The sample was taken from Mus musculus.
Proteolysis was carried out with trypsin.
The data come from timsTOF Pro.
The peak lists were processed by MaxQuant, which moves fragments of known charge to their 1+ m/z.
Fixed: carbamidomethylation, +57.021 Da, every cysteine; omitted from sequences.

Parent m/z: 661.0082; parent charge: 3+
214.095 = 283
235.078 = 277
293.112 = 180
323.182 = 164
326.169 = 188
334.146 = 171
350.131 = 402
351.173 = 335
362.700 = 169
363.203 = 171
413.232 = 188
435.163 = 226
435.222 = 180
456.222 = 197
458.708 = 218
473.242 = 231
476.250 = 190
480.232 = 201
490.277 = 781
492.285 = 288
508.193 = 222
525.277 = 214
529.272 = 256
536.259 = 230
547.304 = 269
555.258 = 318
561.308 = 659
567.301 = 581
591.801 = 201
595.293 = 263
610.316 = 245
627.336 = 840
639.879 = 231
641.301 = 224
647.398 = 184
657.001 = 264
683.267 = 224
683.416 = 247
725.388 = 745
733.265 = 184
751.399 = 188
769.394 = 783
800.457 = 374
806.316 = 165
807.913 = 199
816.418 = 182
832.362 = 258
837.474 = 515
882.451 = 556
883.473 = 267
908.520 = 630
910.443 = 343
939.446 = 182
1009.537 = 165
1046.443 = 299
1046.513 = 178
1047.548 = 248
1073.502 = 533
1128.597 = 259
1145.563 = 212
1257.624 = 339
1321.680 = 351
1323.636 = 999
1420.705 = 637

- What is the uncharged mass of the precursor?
  1980.003 Da, i.e. (m/z − 1.00728) × 3.

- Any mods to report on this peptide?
  Nope.

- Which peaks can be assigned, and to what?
  490.277 = y4, 627.336 = y5 +H, 837.474 = y7 +LP, 908.520 = y8 +A, 1128.597 = y10 +GY, 1420.705 = y12 +YE, 351.173 = b3 +HNV, 561.308 = b5 +PI, 362.700 = b6++ +Y, 910.443 = b8 +EG, 1073.502 = b9 +Y, 1257.624 = b11 +AL, 610.316 = y5-NH3, 235.078 = b2-NH3, 334.146 = b3-NH3, 323.182 = a3, 882.451 = a8, 350.131 = internal YEG

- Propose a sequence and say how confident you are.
  HNVPIYEGYALPHAIMR
Chance of being right: 99%